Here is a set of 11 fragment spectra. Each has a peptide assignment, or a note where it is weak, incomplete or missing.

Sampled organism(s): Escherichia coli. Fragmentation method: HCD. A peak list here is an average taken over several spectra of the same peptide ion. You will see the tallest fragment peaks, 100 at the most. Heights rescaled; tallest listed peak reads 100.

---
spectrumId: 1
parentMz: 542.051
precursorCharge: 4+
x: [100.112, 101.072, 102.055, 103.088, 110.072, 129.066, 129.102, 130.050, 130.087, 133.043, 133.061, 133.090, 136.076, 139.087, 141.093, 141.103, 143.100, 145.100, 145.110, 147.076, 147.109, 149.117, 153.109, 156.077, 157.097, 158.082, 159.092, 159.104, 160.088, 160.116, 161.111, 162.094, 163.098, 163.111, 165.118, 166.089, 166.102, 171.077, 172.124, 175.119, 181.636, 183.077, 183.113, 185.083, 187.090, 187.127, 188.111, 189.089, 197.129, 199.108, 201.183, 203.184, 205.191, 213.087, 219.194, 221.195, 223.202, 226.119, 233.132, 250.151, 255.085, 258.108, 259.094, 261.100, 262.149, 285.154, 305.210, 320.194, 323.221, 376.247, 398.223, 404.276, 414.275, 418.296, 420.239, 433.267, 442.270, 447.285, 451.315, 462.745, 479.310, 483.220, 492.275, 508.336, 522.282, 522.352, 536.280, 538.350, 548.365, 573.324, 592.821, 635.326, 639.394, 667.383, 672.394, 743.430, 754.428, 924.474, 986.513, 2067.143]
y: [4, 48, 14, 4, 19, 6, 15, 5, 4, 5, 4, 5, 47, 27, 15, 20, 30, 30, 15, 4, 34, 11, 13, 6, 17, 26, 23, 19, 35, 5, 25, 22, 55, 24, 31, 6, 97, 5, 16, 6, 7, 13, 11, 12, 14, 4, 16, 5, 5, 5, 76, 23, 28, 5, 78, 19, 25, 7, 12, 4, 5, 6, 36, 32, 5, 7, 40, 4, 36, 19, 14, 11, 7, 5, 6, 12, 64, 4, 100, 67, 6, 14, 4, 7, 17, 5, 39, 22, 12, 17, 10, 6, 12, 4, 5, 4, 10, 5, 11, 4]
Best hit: (+304.21)-HPQQEFLQVDTSK(+304.21)
Chance of being right: 99%
Other candidates: -
Annotation: 101.072 -> immonium Q | 102.055 -> immonium E | 110.072 -> immonium H | 305.210 -> whole tag | 398.223 -> b4^2 | 414.275 -> a1 | 442.270 -> b1 | 451.315 -> y1 | 462.745 -> b5^2 | 483.220 -> internal-PQQE | 536.280 -> b6^2 | 538.350 -> y2 | 592.821 -> b7^2 | 639.394 -> y3 | 667.383 -> b3 | 754.428 -> y4 | 924.474 -> b5

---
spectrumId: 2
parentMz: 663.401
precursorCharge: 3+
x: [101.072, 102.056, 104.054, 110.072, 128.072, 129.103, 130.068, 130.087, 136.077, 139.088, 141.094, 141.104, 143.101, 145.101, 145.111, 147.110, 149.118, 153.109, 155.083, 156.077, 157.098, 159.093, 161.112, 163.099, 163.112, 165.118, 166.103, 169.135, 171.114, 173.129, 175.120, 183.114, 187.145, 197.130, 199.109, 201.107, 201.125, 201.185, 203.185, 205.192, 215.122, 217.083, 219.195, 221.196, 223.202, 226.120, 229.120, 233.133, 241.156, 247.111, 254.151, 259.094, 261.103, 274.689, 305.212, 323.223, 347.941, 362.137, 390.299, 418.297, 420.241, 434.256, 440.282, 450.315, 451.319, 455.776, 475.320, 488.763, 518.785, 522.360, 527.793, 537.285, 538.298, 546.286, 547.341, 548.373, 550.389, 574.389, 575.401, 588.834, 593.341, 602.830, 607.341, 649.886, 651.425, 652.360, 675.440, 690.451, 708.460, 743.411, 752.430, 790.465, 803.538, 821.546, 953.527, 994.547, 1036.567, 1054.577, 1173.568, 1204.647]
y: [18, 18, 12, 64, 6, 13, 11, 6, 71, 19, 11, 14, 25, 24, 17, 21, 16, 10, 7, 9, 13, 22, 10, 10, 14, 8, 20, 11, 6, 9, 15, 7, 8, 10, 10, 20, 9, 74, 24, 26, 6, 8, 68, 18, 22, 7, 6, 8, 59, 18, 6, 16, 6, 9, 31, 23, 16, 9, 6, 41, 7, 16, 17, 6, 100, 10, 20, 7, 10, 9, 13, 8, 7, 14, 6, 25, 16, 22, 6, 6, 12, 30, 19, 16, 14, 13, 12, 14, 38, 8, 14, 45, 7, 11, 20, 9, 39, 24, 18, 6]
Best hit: (+304.21)-IGVTDYTILGTVK(+304.21)
Chance of being right: 99%
Other candidates: -
Annotation: 136.077 -> immonium Y | 305.212 -> whole tag | 390.299 -> a1 | 418.297 -> b1 | 451.319 -> y1 | 475.320 -> b2 | 550.389 -> y2 | 574.389 -> b3 | 575.401 -> b3 M+1 | 675.440 -> b4 | 690.451 -> y4-18 | 708.460 -> y4 | 790.465 -> b5 | 803.538 -> y5-18 | 821.546 -> y5 | 953.527 -> b6 | 1036.567 -> b7-18 | 1054.577 -> b7

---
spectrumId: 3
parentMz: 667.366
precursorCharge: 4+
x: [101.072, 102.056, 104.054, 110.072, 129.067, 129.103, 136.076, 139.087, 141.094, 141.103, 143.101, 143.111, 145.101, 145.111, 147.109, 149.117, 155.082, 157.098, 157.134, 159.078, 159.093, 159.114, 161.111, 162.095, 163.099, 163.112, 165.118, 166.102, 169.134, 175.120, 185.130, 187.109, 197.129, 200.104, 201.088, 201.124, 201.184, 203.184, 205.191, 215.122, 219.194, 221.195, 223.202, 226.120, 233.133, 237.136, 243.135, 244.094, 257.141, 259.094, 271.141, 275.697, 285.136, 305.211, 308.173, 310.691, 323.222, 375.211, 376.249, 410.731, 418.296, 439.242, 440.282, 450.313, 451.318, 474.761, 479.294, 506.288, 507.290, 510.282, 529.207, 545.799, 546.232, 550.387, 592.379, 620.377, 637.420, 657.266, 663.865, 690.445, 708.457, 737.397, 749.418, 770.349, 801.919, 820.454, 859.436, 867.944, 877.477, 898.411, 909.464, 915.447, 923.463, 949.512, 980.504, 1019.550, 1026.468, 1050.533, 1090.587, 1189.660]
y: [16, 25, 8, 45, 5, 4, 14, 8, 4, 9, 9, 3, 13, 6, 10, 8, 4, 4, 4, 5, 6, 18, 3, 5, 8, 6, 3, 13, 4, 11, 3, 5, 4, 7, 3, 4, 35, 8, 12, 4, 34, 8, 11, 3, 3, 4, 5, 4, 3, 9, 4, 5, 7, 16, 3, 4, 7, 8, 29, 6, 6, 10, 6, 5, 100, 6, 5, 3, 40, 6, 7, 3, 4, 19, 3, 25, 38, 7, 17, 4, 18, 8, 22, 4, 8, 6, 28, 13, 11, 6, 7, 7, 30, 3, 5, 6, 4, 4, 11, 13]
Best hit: (+304.21)-AMIEAGAAAVHFEDQLASVK(+304.21)
Chance of being right: 99%
Other candidates: -
Annotation: 101.072 -> immonium Q | 102.056 -> immonium E | 104.054 -> immonium M | 110.072 -> immonium H | 129.067 -> internal-AG | 157.134 -> internal-LA-28 | 159.078 -> internal-AS | 159.114 -> internal-SV-28 | 185.130 -> internal-LA | 187.109 -> internal-SV | 200.104 -> internal-AGA | 201.088 -> internal-EA | 237.136 -> internal-VH | 243.135 -> internal-IE | 244.094 -> internal-DQ | 257.141 -> internal-HF-28 | 271.141 -> internal-AGAA | 275.697 -> y2^2 | 285.136 -> internal-HF | 305.211 -> whole tag | 308.173 -> internal-AVH | 376.249 -> b1 | 451.318 -> y1 | 479.294 -> a2 | 507.290 -> b2 | 529.207 -> internal-HFED | 550.387 -> y2 | 592.379 -> a3 | 620.377 -> b3 | 637.420 -> y3 | 663.865 -> b11^2 | 690.445 -> y4-18 | 708.457 -> y4 | 737.397 -> b12^2 | 749.418 -> b4 | 801.919 -> b13^2 | 820.454 -> b5 | 859.436 -> b14^2 | 877.477 -> b6 | 923.463 -> b15^2 | 1019.550 -> b8 | 1050.533 -> b18-17^2 | 1090.587 -> b9 | 1189.660 -> b10

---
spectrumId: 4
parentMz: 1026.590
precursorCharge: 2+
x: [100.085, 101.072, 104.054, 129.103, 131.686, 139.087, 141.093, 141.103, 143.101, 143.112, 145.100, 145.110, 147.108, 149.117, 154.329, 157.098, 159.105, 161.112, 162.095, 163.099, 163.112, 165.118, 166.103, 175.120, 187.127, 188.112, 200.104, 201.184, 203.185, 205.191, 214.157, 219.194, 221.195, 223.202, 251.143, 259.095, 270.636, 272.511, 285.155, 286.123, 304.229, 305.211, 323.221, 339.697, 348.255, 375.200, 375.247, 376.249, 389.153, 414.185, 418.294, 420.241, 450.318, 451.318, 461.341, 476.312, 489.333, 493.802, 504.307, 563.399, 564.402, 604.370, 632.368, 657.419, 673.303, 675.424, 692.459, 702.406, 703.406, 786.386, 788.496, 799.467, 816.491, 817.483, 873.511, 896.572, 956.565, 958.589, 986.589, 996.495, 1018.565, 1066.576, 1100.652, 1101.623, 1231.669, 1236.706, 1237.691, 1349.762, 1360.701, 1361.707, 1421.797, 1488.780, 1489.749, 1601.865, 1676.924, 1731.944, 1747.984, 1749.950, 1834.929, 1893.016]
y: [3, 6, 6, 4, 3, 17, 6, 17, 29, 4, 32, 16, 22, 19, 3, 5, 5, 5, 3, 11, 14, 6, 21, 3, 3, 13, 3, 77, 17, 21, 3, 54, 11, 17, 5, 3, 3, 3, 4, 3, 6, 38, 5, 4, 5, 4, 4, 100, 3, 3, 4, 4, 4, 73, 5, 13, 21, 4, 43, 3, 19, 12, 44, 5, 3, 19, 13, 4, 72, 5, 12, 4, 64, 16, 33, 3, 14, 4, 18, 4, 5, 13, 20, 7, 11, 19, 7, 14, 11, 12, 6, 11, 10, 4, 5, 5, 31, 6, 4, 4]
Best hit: (+304.21)-AQQAIGLNMEQIK(+304.21)
Chance of being right: 99%
Other candidates: -
Annotation: 101.072 -> immonium Q | 104.054 -> immonium M | 200.104 -> internal-QA | 285.155 -> internal-GLN | 305.211 -> whole tag | 348.255 -> a1 | 376.249 -> b1 | 389.153 -> internal-MEQ | 451.318 -> y1 | 476.312 -> a2 | 504.307 -> b2 | 564.402 -> y2 | 604.370 -> a3 | 632.368 -> b3 | 675.424 -> y3-17 | 692.459 -> y3 | 702.406 -> y10-17^2 | 703.406 -> b4 | 788.496 -> a5 | 799.467 -> b5-17 | 816.491 -> b5 | 817.483 -> b5 M+1 | 873.511 -> b6 | 958.589 -> a7 | 986.589 -> b7 | 1066.576 -> y6 | 1100.652 -> b8 | 1231.669 -> b9 | 1236.706 -> y8 | 1237.691 -> y8 M+1 | 1349.762 -> y9 | 1360.701 -> b10 | 1361.707 -> b10 M+1 | 1488.780 -> b11 | 1601.865 -> b12 | 1676.924 -> y12

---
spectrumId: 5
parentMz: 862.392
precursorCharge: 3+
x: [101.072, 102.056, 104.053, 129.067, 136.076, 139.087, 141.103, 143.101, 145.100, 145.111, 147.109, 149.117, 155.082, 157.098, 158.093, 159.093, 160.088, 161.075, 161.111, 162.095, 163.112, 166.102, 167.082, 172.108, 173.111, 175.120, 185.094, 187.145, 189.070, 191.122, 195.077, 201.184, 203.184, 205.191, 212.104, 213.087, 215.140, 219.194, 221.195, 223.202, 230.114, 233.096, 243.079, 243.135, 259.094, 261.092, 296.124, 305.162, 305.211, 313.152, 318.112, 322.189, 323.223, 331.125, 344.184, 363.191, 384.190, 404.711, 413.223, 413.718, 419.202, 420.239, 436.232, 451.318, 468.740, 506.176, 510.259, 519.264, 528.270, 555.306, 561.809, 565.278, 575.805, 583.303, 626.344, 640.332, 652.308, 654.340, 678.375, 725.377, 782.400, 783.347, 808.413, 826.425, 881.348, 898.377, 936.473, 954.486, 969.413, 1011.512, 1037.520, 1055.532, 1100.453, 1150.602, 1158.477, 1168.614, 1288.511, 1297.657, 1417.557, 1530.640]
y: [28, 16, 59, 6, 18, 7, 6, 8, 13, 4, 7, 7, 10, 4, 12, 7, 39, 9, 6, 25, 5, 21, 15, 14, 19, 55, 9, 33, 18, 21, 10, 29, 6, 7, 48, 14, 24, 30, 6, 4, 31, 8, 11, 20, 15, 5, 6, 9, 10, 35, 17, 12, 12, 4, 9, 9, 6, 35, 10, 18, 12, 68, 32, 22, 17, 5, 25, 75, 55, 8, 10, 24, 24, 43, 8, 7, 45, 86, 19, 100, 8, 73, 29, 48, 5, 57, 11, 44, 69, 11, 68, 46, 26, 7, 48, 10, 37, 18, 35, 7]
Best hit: (+304.21)-DYAATQTIEMGMADMSENFR
Chance of being right: 99%
Other candidates: -
Annotation: 101.072 -> immonium Q | 102.056 -> immonium E | 104.053 -> immonium M | 136.076 -> immonium Y | 158.093 -> y1-17 | 161.075 -> internal-MG-28 | 175.120 -> y1 | 187.145 -> internal-TI-28 | 189.070 -> internal-MG | 212.104 -> internal-TQ-18 | 215.140 -> internal-TI | 230.114 -> internal-TQ | 233.096 -> internal-EM-28 | 243.079 -> internal-EM-18 | 243.135 -> internal-IE | 261.092 -> internal-EM | 305.162 -> y2-17 | 305.211 -> whole tag | 318.112 -> internal-EMG | 322.189 -> y2 | 331.125 -> internal-SEN | 344.184 -> internal-TIE | 419.202 -> y3-17 | 420.239 -> b1 | 436.232 -> y3 | 555.306 -> a2 | 565.278 -> y4 | 583.303 -> b2 | 626.344 -> a3 | 652.308 -> y5 | 654.340 -> b3 | 725.377 -> b4 | 783.347 -> y6 | 808.413 -> b5-18 | 826.425 -> b5 | 881.348 -> y7-17 | 898.377 -> y7 | 936.473 -> b6-18 | 954.486 -> b6 | 969.413 -> y8 | 1037.520 -> b7-18 | 1055.532 -> b7 | 1100.453 -> y9 | 1150.602 -> b8-18 | 1168.614 -> b8 | 1288.511 -> y11 | 1297.657 -> b9 | 1417.557 -> y12 | 1530.640 -> y13

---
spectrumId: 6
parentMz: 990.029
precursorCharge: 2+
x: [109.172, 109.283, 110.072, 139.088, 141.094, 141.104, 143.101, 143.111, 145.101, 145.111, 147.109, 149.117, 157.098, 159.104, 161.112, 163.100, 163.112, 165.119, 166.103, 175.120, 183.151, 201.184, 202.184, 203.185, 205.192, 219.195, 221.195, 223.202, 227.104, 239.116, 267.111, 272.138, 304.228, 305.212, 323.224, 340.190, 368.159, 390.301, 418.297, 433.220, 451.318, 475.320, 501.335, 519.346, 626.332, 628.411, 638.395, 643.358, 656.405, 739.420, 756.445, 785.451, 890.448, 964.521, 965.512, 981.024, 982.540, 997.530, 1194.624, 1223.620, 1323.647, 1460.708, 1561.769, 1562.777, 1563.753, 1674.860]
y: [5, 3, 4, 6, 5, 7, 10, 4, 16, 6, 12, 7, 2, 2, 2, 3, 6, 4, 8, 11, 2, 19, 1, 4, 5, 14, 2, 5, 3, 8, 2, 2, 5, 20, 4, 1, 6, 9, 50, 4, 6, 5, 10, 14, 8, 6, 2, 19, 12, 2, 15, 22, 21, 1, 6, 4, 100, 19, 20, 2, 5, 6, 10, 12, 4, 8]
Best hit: (+304.21)-ITHEPDPEIPLGSNR
Chance of being right: 99%
Other candidates: -
Annotation: 110.072 -> immonium H | 175.120 -> y1 | 227.104 -> internal-EP | 239.116 -> internal-TH | 267.111 -> internal-HE | 272.138 -> y2-17 | 305.212 -> whole tag | 340.190 -> internal-PEI | 368.159 -> internal-THE | 390.301 -> a1 | 418.297 -> b1 | 433.220 -> y4 | 501.335 -> b2-18 | 519.346 -> b2 | 626.332 -> y6-17 | 628.411 -> a3 | 638.395 -> b3-18 | 643.358 -> y6 | 656.405 -> b3 | 739.420 -> y7-17 | 756.445 -> y7 | 785.451 -> b4 | 964.521 -> y9-18 | 965.512 -> y9-17 | 981.024 -> parent-18^2 | 982.540 -> y9 | 997.530 -> b6 | 1194.624 -> y11 | 1223.620 -> b8 | 1323.647 -> y12 | 1460.708 -> y13 | 1561.769 -> y14 | 1562.777 -> y14 M+1

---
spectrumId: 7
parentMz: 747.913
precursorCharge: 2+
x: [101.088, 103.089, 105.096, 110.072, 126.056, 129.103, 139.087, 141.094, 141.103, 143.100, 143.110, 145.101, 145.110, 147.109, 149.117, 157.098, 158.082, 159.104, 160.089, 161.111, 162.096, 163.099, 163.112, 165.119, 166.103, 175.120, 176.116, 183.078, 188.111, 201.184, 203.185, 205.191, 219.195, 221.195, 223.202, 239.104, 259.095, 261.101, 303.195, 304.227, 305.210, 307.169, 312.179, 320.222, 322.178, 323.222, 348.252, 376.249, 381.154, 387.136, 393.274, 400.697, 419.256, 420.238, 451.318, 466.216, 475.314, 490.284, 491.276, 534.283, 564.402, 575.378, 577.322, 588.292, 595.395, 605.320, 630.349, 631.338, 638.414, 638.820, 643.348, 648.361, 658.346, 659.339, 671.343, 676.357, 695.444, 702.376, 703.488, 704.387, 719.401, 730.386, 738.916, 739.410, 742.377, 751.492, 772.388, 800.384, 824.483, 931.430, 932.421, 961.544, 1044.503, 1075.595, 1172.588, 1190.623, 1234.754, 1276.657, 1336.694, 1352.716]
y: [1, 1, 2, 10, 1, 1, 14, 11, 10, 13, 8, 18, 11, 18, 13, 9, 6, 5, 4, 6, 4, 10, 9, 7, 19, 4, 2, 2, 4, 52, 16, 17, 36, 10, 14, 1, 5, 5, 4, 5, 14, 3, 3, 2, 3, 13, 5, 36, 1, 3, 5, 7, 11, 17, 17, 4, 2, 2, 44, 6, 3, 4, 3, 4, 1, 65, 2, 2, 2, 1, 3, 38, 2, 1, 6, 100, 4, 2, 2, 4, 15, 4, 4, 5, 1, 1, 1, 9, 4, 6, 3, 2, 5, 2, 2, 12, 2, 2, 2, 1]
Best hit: (+304.21)-DNHEMIK(+304.21)
Chance of being right: 90%
Other candidates: -
Annotation: 110.072 -> immonium H | 305.210 -> whole tag | 400.697 -> b4^2 | 420.238 -> b1 | 451.318 -> y1 | 466.216 -> b5^2 | 534.283 -> b2 | 564.402 -> y2 | 643.348 -> a3 | 671.343 -> b3 | 695.444 -> y3 | 738.916 -> parent-18^2 | 739.410 -> parent-18^2 M+1 | 772.388 -> a4 | 800.384 -> b4 | 824.483 -> y4 | 931.430 -> b5 | 932.421 -> b5 M+1 | 961.544 -> y5 | 1044.503 -> b6 | 1075.595 -> y6

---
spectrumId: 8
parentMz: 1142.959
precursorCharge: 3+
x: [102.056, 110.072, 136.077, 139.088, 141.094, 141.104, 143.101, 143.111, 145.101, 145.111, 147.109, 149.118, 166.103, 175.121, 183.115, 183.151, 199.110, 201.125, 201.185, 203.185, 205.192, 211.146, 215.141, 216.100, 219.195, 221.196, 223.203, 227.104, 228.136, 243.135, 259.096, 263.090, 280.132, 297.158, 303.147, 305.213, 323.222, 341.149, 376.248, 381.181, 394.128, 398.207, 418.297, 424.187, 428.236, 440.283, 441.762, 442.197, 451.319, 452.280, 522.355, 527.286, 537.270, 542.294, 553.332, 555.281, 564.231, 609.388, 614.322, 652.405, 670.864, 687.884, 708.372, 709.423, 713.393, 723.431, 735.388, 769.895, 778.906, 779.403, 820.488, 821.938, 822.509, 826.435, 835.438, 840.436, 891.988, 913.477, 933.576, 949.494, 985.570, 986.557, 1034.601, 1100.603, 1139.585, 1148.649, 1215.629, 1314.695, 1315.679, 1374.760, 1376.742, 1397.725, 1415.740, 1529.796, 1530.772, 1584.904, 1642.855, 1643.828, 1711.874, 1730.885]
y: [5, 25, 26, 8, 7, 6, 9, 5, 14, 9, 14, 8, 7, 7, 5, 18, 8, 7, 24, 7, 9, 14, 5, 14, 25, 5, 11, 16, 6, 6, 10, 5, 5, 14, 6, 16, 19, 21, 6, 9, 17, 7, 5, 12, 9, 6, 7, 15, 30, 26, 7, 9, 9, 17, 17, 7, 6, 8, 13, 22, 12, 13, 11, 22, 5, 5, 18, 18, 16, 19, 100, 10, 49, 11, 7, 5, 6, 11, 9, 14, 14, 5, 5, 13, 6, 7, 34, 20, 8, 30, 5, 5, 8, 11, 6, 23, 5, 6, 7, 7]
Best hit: (+304.21)-FTVGIYDDVTNLSLPLPENTLPNSAK(+304.21)
Chance of being right: 99%
Other candidates: -
Annotation: 102.056 -> immonium E | 136.077 -> immonium Y | 183.115 -> internal-TV-18 | 183.151 -> internal-LP-28 | 199.110 -> internal-PE-28 | 201.125 -> internal-TV | 211.146 -> internal-LP | 215.141 -> internal-TL | 216.100 -> internal-TN | 227.104 -> internal-PE | 228.136 -> internal-NL | 305.213 -> whole tag | 341.149 -> internal-PEN | 394.128 -> internal-YDD | 442.197 -> internal-PENT | 451.319 -> y1 | 452.280 -> b1 | 522.355 -> y2 | 553.332 -> b2 | 555.281 -> internal-PENTL | 609.388 -> y3 | 652.405 -> b3 | 687.884 -> y10^2 | 709.423 -> b4 | 723.431 -> y4 | 820.488 -> y5 | 822.509 -> b5 | 933.576 -> y6 | 985.570 -> b6 | 986.557 -> b6 M+1 | 1034.601 -> y7 | 1100.603 -> b7 | 1148.649 -> y8 | 1215.629 -> b8 | 1314.695 -> b9 | 1315.679 -> b9 M+1 | 1374.760 -> y10 | 1397.725 -> b10-18 | 1415.740 -> b10 | 1529.796 -> b11 | 1584.904 -> y12 | 1642.855 -> b12 | 1711.874 -> b13-18

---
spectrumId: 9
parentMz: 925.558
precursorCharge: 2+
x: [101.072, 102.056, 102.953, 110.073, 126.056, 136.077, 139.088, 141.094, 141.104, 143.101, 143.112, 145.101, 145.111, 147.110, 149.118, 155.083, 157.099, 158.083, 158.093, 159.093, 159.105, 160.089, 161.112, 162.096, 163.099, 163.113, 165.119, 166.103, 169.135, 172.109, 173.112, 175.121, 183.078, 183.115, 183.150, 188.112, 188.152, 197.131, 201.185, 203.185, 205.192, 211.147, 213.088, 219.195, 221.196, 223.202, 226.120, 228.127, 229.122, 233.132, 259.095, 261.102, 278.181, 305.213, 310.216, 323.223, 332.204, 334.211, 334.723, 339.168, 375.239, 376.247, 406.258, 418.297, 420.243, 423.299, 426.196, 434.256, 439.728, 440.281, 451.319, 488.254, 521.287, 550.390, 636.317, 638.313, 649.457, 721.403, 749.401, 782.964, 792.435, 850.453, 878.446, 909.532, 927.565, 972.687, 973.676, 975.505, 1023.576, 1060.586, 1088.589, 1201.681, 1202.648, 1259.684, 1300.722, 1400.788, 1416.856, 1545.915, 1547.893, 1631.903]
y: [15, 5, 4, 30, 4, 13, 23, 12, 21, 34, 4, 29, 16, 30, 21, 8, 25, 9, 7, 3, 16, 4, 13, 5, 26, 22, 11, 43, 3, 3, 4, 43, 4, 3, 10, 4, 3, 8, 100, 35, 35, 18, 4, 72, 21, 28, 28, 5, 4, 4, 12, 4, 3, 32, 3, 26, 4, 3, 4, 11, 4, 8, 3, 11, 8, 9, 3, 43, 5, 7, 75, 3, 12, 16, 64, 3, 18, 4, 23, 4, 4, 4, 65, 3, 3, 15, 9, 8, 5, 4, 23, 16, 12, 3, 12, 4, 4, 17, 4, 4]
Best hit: (+304.21)-ESDIEPLIVVK(+304.21)
Chance of being right: 99%
Other candidates: -
Annotation: 102.056 -> immonium E | 305.213 -> whole tag | 406.258 -> a1 | 423.299 -> internal-PLIV | 434.256 -> b1 | 451.319 -> y1 | 521.287 -> b2 | 550.390 -> y2 | 636.317 -> b3 | 649.457 -> y3 | 721.403 -> a4 | 749.401 -> b4 | 850.453 -> a5 | 878.446 -> b5 | 972.687 -> y6 | 973.676 -> y6 M+1 | 975.505 -> b6 | 1060.586 -> a7 | 1088.589 -> b7 | 1201.681 -> b8 | 1300.722 -> b9 | 1416.856 -> y10

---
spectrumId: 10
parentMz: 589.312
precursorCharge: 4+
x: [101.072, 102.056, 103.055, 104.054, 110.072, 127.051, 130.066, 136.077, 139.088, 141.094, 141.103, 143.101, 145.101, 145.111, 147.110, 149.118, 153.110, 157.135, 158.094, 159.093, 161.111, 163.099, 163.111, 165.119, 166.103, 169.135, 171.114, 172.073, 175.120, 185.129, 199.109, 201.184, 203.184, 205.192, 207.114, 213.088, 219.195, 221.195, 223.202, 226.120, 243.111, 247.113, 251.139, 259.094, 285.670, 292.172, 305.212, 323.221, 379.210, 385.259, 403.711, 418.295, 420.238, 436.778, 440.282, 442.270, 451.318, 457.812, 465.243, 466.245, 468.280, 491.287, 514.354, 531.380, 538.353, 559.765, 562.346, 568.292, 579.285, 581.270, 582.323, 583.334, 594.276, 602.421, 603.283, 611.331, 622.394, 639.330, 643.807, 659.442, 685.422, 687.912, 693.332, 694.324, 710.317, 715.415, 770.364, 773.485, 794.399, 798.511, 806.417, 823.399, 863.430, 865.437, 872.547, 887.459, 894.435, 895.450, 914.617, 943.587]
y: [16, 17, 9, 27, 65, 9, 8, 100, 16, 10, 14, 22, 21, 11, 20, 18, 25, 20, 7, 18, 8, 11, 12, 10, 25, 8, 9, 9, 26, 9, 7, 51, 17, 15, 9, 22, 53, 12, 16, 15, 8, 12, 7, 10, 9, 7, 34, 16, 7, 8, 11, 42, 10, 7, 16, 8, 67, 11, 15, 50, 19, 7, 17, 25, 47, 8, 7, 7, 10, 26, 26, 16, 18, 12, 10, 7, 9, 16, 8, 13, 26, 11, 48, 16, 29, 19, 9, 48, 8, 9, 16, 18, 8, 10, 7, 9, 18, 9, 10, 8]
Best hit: (+304.21)-C(+57.02)GGNLGTDGSVAYLFSK(+304.21)
Chance of being right: 99%
Other candidates: -
Annotation: 136.077 -> immonium Y | 305.212 -> whole tag | 451.318 -> y1 | 465.243 -> b1 | 538.353 -> y2 | 579.285 -> b3 | 685.422 -> y3 | 693.332 -> b4 | 694.324 -> b4 M+1 | 798.511 -> y4 | 806.417 -> b5 | 863.430 -> b6

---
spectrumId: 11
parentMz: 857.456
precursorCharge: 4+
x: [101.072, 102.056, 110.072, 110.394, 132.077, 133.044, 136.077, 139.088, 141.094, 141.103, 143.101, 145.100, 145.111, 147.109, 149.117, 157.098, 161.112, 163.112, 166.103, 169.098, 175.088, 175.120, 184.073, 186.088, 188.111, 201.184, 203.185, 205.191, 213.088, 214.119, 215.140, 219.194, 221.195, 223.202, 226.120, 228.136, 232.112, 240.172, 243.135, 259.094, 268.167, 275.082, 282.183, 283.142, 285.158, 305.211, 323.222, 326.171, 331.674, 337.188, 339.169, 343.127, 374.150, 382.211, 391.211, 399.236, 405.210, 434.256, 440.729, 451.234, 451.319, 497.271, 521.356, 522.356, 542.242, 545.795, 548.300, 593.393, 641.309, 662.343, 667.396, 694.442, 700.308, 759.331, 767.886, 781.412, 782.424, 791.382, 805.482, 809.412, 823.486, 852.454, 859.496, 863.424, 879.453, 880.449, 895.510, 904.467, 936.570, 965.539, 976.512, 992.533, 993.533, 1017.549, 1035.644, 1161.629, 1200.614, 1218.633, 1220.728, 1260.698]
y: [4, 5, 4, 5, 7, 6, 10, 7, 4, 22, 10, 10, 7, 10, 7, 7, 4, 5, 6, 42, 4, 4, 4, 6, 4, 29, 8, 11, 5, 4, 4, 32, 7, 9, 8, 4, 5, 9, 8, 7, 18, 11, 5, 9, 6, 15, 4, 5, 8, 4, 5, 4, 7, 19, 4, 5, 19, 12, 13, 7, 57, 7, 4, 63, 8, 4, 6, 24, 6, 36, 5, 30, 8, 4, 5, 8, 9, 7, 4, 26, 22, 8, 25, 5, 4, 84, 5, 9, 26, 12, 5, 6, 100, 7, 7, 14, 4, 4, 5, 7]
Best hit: (+304.21)-ENNFALPAVNC(+57.02)VGTDSIN(+0.98)AVLETAAK(+304.21)V
Chance of being right: 75%
Other candidates: (+304.21)-ENNFALPAVN(+0.98)C(+57.02)VGTDSINAVLETAAK(+304.21)V (15%)
Positional isomers that this scan does not fully resolve.
Annotation, assuming the first: 102.056 -> immonium E | 133.044 -> immonium C(cam) | 268.167 -> internal-PAV | 282.183 -> internal-ALP | 285.158 -> internal-AVN | 305.211 -> whole tag | 374.150 -> internal-VNC(+57.02) | 382.211 -> internal-PAVN | 434.256 -> b1 | 542.242 -> internal-PAVNC(+57.02) | 548.300 -> b2 | 641.309 -> internal-PAVNC(+57.02)V | 662.343 -> b3 | 781.412 -> a4 | 809.412 -> b4 | 852.454 -> a5 | 863.424 -> b5-17 | 880.449 -> b5 | 965.539 -> a6 | 976.512 -> b6-17 | 993.533 -> b6 | 1035.644 -> y7 | 1161.629 -> b8 | 1260.698 -> b9